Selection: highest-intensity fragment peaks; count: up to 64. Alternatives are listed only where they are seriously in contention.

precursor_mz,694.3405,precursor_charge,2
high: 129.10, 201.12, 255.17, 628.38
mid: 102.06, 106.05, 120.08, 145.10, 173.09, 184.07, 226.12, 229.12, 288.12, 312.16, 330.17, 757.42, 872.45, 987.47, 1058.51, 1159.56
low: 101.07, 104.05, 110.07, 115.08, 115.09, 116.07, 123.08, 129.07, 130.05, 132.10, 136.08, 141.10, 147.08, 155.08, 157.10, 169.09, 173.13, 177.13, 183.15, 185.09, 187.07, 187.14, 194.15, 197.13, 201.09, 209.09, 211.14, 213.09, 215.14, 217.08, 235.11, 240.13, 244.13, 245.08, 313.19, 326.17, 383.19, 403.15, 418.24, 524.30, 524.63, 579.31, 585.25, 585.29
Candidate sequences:
#1 DITADDEPLGRVS (0.99)
Modified residues: none | Theoretical neutral mass: 1386.6627 Da | Matched intensity: 58% | Backbone bonds with an ion: 8 of 12 | Source protein: Peptidyl-prolyl cis-trans isomerase A (Ppia, P17742) | Neutral mass: 1386.666 Da
Explained peaks: 106.05 is y1 +S, 418.24 is y4 +GRV, 628.38 is y6 +PL, 757.42 is y7 +E, 872.45 is y8 +D, 987.47 is y9 +D, 1058.51 is y10 +A, 1159.56 is y11 +T, 229.12 is b2 +DI, 330.17 is b3 +T, 312.16 is b3-H2O, 383.19 is b4-H2O, 201.12 is a2, 145.10 is int. TA-CO, 155.08 is int. TA-H2O, 173.09 is int. TA, 183.15 is int. PL-CO, 187.07 is int. AD, 187.14 is int. IT-CO, 197.13 is int. IT-H2O, 211.14 is int. PL, 215.14 is int. IT, 217.08 is int. DE-CO, 245.08 is int. DE, 288.12 is int. TAD, 403.15 is int. TADD, 102.06 is Imm-E

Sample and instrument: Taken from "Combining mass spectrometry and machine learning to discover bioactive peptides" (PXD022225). This sample is of Mus musculus origin. The sample: material: brain; strain: C57BL/KS; genotype: Lepr db/+; health: lean control; time: age 15 weeks. Digestion: none; peptides measured without protease treatment. Which fragmentation method? HCD.